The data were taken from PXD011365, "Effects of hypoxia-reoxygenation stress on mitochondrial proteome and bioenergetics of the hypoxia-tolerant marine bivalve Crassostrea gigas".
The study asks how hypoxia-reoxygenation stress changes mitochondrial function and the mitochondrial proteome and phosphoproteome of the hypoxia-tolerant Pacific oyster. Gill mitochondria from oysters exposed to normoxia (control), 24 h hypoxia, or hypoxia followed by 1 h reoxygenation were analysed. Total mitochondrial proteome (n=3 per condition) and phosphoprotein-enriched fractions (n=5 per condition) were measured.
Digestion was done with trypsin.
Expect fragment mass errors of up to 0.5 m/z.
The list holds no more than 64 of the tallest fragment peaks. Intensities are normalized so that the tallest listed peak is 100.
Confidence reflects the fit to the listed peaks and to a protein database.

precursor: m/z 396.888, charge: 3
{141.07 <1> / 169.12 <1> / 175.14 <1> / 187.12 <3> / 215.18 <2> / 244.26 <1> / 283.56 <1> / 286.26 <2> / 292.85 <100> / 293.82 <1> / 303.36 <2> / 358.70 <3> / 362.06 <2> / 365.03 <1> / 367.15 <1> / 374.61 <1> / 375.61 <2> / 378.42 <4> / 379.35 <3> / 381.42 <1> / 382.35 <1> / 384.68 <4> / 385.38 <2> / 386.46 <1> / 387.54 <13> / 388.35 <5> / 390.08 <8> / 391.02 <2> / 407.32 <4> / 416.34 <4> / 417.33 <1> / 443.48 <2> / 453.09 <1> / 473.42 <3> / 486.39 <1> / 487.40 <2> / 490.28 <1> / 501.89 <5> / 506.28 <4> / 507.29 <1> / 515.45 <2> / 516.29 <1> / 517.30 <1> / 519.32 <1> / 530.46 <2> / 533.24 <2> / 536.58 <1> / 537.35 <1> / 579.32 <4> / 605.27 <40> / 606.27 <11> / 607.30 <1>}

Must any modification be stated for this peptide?
No, there is none to report.

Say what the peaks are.
416.34 y(3), 487.40 y(4), 292.85 y(5)++, 501.89 y(8)++, 187.12 b(2), 605.27 b(5), 387.54 b(7)++, 417.33 y(3) isotope, 606.27 b(5) isotope

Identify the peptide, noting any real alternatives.
DAFRDPALKR
Assignment confidence: high, 99%

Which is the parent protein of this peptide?
60S ribosomal protein L27 (A0A8W8M7W6), residues 99 to 108; number of other genes with the same peptide: 5.

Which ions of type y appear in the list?
y3, y4, y5 and y8.

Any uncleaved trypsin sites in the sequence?
2 missed: after R4 and K9.